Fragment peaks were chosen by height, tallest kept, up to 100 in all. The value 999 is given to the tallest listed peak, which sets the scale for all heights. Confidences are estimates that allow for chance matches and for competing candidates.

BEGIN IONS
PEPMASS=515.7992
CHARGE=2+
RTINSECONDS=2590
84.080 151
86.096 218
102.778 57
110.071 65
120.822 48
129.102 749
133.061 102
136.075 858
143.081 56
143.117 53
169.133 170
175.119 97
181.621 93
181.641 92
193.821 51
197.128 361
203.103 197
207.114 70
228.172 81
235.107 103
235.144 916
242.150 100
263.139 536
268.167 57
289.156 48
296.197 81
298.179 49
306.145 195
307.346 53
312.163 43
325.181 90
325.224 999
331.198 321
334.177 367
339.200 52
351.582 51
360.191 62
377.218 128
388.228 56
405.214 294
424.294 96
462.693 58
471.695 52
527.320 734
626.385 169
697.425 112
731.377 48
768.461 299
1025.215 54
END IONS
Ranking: {"VYAAVPVKPS": 0.99}
Modifications: none; Molecular formula: C49H79N11O13; Monoisotopic mass: 1029.5859 Da; Error: -2.0 ppm; Bonds covered: 6 of 9; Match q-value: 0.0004; Measured neutral mass: 1029.584 Da; Cleavage: one end was not made by the enzyme; Order taken from the database: V1-Y2, P6-V7, P9-S10
Peak annotations: {"203.10": "y2", "331.20": "y3", "527.32": "y5", "626.39": "y6", "697.43": "y7", "768.46": "y8", "263.14": "b2", "334.18": "b3", "405.21": "b4", "235.14": "a2", "377.22": "a4", "143.08": "int AA", "169.13": "int VP-CO", "197.13": "int VP", "207.11": "int YA-CO", "228.17": "int VK", "235.11": "int YA", "242.15": "int AAV", "268.17": "int AVP", "296.20": "int VPV", "306.15": "int YAA", "325.22": "int PVK", "339.20": "int AAVP", "424.29": "int VPVK", "84.08": "imm K-NH3", "136.08": "imm Y"}

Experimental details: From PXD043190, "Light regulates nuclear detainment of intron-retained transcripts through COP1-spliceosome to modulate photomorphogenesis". Taxon: Arabidopsis thaliana. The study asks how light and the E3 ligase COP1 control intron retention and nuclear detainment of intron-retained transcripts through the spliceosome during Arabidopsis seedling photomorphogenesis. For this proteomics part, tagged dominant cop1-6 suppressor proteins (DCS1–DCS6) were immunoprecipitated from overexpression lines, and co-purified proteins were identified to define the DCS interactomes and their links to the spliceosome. The sample: genotype: DCS2 overexpression (YFP tag); treatment: immunoprecipitation bait DCS2 (YFP tag). Digestion protease: trypsin. Spectra were acquired by HCD fragmentation; the instrument was Orbitrap Fusion.